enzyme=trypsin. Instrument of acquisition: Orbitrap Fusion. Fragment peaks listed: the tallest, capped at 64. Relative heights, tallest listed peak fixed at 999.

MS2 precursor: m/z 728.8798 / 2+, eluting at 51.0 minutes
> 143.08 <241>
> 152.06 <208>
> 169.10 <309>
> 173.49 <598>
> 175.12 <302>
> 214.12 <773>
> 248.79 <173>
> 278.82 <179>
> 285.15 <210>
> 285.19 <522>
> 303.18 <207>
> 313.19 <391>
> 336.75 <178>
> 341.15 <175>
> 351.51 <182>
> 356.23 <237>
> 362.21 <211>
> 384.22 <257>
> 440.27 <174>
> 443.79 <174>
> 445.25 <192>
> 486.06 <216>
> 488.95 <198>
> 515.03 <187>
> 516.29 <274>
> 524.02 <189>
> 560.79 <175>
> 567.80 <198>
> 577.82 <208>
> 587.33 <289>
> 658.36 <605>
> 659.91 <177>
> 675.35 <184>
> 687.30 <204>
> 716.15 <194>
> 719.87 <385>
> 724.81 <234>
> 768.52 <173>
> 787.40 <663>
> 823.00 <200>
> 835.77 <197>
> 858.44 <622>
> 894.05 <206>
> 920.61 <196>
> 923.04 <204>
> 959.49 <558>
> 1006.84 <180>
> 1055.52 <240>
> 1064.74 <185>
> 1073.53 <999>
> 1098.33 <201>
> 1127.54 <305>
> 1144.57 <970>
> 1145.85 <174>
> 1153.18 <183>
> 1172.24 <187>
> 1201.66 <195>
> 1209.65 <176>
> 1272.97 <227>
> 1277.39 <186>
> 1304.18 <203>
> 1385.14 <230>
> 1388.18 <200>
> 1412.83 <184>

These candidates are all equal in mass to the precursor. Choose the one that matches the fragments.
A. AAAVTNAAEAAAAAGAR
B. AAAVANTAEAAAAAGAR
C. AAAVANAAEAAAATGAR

AAAVANTAEAAAAAGAR, candidate B. Ion types: b and y; matched: 12 for A, 15 for B and 9 for C.

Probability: 0.99
Peak annotations:
m/z 143.08: b2
m/z 175.12: y1
m/z 214.12: b3
m/z 285.15: VAN internal
m/z 285.19: a4
m/z 303.18: y3
m/z 313.19: b4
m/z 356.23: a5
m/z 384.22: b5
m/z 445.25: y5
m/z 516.29: y6
m/z 587.33: y7
m/z 658.36: y8
m/z 719.87: precursor-H2O 2+
m/z 787.40: y9
m/z 858.44: y10
m/z 959.49: y11
m/z 1055.52: y12-H2O
m/z 1073.53: y12
m/z 1127.54: y13-NH3
m/z 1144.57: y13